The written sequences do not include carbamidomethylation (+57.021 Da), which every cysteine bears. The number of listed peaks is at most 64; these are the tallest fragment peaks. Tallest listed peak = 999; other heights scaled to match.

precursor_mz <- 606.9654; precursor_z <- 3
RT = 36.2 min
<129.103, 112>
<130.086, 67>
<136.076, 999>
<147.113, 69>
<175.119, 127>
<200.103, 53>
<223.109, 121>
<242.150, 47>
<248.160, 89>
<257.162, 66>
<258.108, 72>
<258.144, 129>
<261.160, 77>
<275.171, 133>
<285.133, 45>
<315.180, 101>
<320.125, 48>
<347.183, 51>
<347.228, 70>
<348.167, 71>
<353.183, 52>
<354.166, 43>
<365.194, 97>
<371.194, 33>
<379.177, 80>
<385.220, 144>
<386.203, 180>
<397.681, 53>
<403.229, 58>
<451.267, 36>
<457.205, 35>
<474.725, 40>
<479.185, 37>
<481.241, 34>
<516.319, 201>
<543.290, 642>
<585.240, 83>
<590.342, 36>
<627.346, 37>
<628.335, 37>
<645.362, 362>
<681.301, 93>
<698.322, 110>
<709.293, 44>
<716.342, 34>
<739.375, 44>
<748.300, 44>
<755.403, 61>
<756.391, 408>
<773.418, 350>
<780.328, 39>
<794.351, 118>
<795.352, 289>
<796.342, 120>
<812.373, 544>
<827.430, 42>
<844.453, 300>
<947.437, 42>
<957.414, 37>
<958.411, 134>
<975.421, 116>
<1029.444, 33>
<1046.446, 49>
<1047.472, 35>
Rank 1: QVHFGENYAQELQQK (confidence 99%)
Mass error: +2.6 ppm; Explained intensity: 73%; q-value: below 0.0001; Organism: Sordaria macrospora; Measured neutral mass: 1817.874 Da
Assignments: 136.076 (immonium Y), 812.373 (b7), 756.391 (y6-NH3), 645.362 (y5), 773.418 (y6), 844.453 (y7), 795.352 (b7-NH3), 516.319 (y4), 386.203 (y3-NH3), 385.220 (y3-H2O), 958.411 (b8-NH3), 275.171 (y2), 258.144 (y2-NH3), 794.351 (b7-H2O), 975.421 (b8), 129.103 (y1-H2O), 698.322 (b6), 365.194 (b3), 681.301 (b6-NH3), 258.108 (int. QE), 348.167 (b3-NH3), 147.113 (y1), 130.086 (y1-NH3), 257.162 (y2-H2O), 755.403 (y6-H2O), 403.229 (y3), 397.681 (b7-H2O 2+), 200.103 (int. AQ), 353.183 (int. QEL-H2O), 347.183 (b3-H2O), 242.150 (int. LQ), 285.133 (int. HF), 947.437 (a8), 827.430 (y7-NH3), 628.335 (y5-NH3), 957.414 (b8-H2O), 627.346 (y5-H2O), 371.194 (int. QEL), 1029.444 (b9-NH3)

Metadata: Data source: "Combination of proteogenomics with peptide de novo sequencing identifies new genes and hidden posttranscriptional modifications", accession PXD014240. The biological material was derived from Sordaria macrospora. The sample: strain: R19027 (wild type); genotype: wild type; genome: PRJNA391581; material: mycelium; time: 7 days; medium: BMM liquid medium; method: trypsin digestion, pH 8. The protease here was trypsin.